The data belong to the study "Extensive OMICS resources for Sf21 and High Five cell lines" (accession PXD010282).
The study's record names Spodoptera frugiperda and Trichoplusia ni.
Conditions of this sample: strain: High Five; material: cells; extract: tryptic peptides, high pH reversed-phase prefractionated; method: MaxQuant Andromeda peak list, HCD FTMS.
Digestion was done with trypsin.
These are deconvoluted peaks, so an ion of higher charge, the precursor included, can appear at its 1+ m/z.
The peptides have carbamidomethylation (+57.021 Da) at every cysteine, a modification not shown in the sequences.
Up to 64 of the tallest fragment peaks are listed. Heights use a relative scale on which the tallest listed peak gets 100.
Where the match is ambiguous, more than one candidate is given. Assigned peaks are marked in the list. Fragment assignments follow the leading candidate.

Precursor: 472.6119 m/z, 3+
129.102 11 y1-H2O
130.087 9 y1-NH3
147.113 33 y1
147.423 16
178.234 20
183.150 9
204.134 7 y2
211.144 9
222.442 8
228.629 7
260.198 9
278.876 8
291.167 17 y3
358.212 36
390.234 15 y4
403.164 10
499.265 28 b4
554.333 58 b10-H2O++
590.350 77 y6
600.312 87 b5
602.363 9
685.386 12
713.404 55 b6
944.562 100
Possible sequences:
1) NRLDTILSLVSGK (0.99)
Monoisotopic mass: 1414.8144 Da
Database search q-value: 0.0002
Residues the ladder does not order: N1-D4, S8-L9